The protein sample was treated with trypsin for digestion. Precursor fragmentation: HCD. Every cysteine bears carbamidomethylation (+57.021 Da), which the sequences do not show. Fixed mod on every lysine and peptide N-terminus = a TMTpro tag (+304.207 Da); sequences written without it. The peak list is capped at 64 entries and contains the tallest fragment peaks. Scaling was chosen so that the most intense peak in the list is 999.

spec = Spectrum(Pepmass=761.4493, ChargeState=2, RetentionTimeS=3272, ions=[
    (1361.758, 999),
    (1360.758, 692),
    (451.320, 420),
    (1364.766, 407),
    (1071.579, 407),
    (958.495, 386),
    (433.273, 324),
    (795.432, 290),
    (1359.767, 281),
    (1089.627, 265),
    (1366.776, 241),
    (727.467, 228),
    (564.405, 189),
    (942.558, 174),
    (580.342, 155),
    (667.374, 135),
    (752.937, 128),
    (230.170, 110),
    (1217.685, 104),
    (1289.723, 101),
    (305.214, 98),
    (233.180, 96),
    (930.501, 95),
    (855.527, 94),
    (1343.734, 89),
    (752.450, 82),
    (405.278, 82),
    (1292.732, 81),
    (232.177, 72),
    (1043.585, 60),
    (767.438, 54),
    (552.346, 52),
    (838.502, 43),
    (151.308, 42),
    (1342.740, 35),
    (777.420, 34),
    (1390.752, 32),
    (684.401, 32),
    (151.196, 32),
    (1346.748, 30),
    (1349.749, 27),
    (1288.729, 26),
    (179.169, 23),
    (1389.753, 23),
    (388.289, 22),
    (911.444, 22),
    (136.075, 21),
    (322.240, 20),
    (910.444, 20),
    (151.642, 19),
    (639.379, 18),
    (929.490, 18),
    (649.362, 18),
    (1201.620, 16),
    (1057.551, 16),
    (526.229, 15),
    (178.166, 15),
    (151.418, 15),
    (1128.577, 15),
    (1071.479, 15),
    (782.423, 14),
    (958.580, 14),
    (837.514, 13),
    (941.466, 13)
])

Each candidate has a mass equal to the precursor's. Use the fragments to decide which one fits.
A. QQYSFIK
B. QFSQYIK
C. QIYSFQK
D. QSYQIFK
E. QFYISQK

B
b and y ions with a match: 6 for A, 12 for B, 4 for C, 4 for D and 6 for E.

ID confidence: 99%
Ions assigned: {"136.075": "Imm-Y", "305.214": "intact tag", "405.278": "a1+", "433.273": "b1+", "451.320": "y1+", "526.229": "int(FSQY)", "552.346": "a2+", "564.405": "y2+", "580.342": "b2+", "639.379": "a3+", "649.362": "b3-H2O+", "667.374": "b3+", "727.467": "y3+", "752.450": "precursor-H2O++", "752.937": "precursor-NH3++", "767.438": "a4+", "777.420": "b4-H2O+", "795.432": "b4+", "837.514": "y4-H2O+", "838.502": "y4-NH3+", "855.527": "y4+", "930.501": "a5+", "941.466": "b5-NH3+", "942.558": "y5+", "958.495": "b5+", "1043.585": "a6+", "1071.579": "b6+", "1089.627": "y6+"}